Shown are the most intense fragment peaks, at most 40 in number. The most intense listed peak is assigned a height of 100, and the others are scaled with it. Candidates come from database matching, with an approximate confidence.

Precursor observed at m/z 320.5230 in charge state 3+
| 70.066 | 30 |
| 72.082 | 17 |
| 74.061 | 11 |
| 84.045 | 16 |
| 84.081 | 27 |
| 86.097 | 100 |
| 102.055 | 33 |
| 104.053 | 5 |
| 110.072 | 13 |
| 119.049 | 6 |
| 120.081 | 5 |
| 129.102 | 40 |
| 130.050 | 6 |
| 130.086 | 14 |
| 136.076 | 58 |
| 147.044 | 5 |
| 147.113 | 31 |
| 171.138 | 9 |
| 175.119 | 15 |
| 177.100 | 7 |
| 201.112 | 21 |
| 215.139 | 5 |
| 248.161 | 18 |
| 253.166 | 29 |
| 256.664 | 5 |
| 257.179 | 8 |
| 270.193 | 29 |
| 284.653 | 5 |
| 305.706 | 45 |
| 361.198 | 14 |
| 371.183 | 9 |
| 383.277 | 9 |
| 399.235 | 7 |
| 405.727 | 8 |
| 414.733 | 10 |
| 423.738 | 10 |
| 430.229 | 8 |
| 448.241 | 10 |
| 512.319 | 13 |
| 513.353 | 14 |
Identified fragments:
mz,ion
147.113,y1 +K
74.061,y1²⁺
248.161,y2 +T
448.241,y4 +EA
423.738,y7²⁺ +RLE
270.193,b2 +LR
383.277,b3 +L
512.319,b4 +E
256.664,b4²⁺
129.102,y1-H2O
130.086,y1-NH3
430.229,y4-H2O
414.733,y7-H2O²⁺
253.166,b2-NH3
399.235,RLE internal
84.045,Imm-E-H2O
84.081,Imm-K-NH3
86.097,Imm-L/I
102.055,Imm-E
Peptide matches: {"LRLEEATK": "99%"}
Modifications: none
Calculated mass: 958.5447 Da
Error: +2.5 ppm
Bonds covered: 6 of 7
Taxon: Drosophila melanogaster
Measured neutral mass: 958.547 Da

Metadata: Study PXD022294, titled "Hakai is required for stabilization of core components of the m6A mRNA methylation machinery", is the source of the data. The sample was taken from Drosophila melanogaster. Sample conditions: strain: S2R+; material: cells; genotype: control knockdown (lacZ dsRNA). The peptides come from proteins digested with trypsin. Peptides were fragmented with HCD and the spectra were recorded on Q Exactive Plus.